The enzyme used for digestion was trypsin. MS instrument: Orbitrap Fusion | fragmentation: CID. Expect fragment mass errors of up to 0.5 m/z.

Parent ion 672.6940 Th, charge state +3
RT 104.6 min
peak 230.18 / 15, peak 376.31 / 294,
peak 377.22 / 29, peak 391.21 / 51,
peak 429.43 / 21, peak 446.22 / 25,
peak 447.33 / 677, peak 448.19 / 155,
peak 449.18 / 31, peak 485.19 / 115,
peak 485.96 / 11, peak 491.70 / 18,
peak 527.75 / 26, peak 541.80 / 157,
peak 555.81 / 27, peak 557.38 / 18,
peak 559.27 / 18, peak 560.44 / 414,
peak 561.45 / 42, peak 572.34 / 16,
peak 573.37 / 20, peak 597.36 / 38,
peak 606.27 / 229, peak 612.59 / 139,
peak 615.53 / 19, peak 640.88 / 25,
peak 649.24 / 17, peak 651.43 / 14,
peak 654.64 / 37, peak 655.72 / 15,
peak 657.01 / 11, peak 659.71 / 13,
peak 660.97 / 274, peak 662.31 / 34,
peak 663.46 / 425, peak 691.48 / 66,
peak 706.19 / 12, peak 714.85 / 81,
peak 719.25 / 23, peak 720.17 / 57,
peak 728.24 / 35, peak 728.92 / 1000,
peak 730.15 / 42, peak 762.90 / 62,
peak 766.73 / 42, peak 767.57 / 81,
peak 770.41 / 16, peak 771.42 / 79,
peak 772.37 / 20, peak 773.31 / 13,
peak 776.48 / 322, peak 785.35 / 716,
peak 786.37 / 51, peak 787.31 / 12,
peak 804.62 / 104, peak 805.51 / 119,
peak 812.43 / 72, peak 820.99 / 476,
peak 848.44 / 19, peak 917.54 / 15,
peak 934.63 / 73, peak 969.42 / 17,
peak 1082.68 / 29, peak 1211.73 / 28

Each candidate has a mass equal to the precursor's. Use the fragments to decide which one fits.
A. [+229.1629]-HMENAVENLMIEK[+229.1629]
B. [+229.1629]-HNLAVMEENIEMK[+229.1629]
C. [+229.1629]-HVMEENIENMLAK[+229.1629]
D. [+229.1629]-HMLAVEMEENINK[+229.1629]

(C)
b and y ions matched to peaks: 3 for A, 4 for B, 17 for C and 3 for D.

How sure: 0.99
Labelled peaks:
728.92 b10^2
785.35 b11^2
447.33 y2
820.99 b12^2
663.46 b9^2
560.44 y3
376.31 y1
606.27 b8^2
541.80 b7^2
448.19 y2 M+1
805.51 y5
485.19 b6^2
934.63 y6
691.48 y4
561.45 y3 M+1
597.36 b3
377.22 y1 M+1
1082.68 b7
1211.73 b8
429.43 y2-H2O